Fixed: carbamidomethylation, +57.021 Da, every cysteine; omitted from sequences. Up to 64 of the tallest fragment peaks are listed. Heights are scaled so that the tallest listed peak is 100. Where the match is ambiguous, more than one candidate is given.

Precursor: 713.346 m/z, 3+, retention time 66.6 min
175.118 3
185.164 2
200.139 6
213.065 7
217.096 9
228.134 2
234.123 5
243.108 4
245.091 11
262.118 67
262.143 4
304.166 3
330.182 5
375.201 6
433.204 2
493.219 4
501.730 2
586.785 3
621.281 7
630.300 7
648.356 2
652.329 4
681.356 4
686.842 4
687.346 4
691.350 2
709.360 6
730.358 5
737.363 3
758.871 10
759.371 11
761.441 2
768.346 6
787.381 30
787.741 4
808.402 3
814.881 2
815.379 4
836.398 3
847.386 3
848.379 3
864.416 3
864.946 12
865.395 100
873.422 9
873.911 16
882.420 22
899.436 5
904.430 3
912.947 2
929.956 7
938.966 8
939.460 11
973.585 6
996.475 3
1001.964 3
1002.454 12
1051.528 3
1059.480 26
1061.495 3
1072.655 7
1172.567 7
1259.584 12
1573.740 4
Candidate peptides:
* FNIW[Trp->Kynurenin]GGSLSLGHPFGATGCR	fairly high, 90%
Mods: oxidation to kynurenine on W4
Monoisotopic mass: 2137.0163 Da
Explained intensity: 79%
Bonds covered: 15 of 19
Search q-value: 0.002
Source protein: Trifunctional enzyme subunit beta, mitochondrial (Hadhb, Q99JY0)
Measured neutral mass: 2137.016 Da
Stretches of unproven order: F1-N2, G15-A16, T17-C19
Assigned peaks:
m/z 175.118: y1
m/z 493.219: y4
m/z 621.281: y6
m/z 768.346: y7
m/z 865.395: y8
m/z 433.204: y8++
m/z 1002.454: y9
m/z 501.730: y9++
m/z 1059.480: y10
m/z 1172.567: y11
m/z 586.785: y11++
m/z 1259.584: y12
m/z 630.300: y12++
m/z 686.842: y13++
m/z 730.358: y14++
m/z 758.871: y15++
m/z 1573.740: y16
m/z 787.381: y16++
m/z 882.420: y17++
m/z 938.966: y18++
m/z 262.118: b2
m/z 375.201: b3
m/z 759.371: b14++
m/z 847.386: y8-H2O
m/z 848.379: y8-NH3
m/z 873.422: y17-H2O++
m/z 873.911: y17-NH3++
m/z 929.956: y18-H2O++
m/z 245.091: b2-NH3
m/z 234.123: a2
m/z 200.139: int(NI-CO)
m/z 228.134: int(NI)
m/z 304.166: int(IW[Trp->Kynurenin])
m/z 687.346: y13++ 13C
m/z 939.460: y18++ 13C

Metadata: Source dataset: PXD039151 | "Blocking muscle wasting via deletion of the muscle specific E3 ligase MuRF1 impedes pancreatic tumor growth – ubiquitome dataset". Sample source (organism): Mus musculus. Conditions of this sample: material: tibialis anterior muscle (pooled); extract: diGly (K-ε-GG) ubiquitin remnant peptide enrichment. Protein digestion was performed with trypsin. Acquired on Orbitrap Fusion Lumos with HCD.